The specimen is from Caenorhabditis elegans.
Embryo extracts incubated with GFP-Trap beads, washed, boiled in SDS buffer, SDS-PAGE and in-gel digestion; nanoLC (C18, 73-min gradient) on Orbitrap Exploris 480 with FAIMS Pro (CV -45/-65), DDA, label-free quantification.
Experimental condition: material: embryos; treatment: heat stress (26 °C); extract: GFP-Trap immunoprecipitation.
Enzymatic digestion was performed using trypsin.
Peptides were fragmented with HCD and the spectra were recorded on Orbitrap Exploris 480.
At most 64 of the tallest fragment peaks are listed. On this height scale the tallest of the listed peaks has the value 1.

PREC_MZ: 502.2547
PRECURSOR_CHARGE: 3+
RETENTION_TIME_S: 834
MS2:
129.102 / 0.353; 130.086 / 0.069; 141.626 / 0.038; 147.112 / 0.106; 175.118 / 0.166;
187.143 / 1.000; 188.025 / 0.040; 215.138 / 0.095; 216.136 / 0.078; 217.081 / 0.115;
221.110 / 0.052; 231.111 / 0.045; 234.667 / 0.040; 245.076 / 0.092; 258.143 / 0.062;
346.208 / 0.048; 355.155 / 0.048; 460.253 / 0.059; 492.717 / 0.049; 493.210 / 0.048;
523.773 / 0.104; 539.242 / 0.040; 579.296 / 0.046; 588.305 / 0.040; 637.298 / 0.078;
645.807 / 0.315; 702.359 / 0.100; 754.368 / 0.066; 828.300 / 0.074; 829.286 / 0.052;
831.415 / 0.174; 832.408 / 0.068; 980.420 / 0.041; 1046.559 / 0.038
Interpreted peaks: y1 147.112 | y3 346.208 | y4 460.253 | y7 831.415 | y9 1046.559 | y9++ 523.773 | y10++ 588.305 | y11++ 645.807 | y12++ 702.359 | b2 215.138 | y1-H2O 129.102 | y1-NH3 130.086 | y2-NH3 258.143 | y10-H2O++ 579.296 | y11-NH3++ 637.298 | a2 187.143 | int. SK 216.136 | int. ES 217.081 | int. DE 245.076
Proposed sequence: TIDESKEEINAQK
Estimated probability: 99%
Not ruled out: none
Mods: none; Chemical formula: C62H105N17O26; Theoretical neutral mass: 1503.7417 Da; Precursor mass error: +0.4 ppm; Source protein: Structural maintenance of chromosomes protein 1 (him-1, O01789); Location: 246-258; Taxon: Caenorhabditis elegans; Observed mass: 1503.742 Da; Residues whose order the peaks leave open: S5-K6, E7-I9, A11-Q12